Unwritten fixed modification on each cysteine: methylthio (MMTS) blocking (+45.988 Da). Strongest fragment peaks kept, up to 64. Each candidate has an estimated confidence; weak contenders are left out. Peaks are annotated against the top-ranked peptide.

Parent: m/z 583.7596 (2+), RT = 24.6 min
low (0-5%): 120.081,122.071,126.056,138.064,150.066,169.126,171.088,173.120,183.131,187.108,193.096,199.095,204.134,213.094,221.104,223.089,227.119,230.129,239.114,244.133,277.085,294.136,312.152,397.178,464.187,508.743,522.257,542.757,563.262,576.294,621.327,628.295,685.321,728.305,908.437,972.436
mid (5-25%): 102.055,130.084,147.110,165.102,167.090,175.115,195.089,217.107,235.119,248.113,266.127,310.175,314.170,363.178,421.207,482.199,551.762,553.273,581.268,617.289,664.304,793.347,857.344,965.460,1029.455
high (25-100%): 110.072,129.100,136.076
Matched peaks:
147.110 → y1
310.175 → y2
685.321 → y5
972.436 → y8
1029.455 → y9
195.089 → b2
266.127 → b3
482.199 → b5
581.268 → b6
728.305 → b7
857.344 → b8
130.084 → y1-NH3
421.207 → y3-H2O
522.257 → y4-CH4SO
621.327 → y5-CH4SO
908.437 → y8-CH4SO
965.460 → y9-CH4SO
248.113 → b3-H2O
464.187 → b5-H2O
563.262 → b6-H2O
664.304 → b7-CH4SO
793.347 → b8-CH4SO
167.090 → a2
553.273 → a6
551.762 → prec-CH4SO 2+
277.085 → int(M(ox)E)
102.055 → imm(E)
110.072 → imm(H)
136.076 → imm(Y)
Top candidate: HGATDVM(ox)EYK (99%)
Formula: C49H75N13O18S
Share of listed intensity explained: 68%
Backbone bonds with an ion: 8 of 9
Protein match: Glutamate--tRNA ligase 2 (gltX2, A8FMZ3)
Position in protein: 245-254
Observed mass: 1165.505 Da

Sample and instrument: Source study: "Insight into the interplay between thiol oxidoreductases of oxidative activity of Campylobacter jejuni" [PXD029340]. The sample material stems from Campylobacter jejuni subsp. jejuni 81116. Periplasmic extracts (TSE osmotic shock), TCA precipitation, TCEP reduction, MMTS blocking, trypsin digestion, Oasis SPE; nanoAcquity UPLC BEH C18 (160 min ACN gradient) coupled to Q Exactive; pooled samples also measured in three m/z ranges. Sample details: strain: 81116; genome: CP000814; material: cells; extract: periplasmic proteins (osmotic shock, TCA precipitation); medium: BHI with 5% fetal bovine serum; time: 16-18 h; setting: microaerobic, 37 °C. The peptides come from proteins digested with trypsin. What were the spectra measured on? Q Exactive.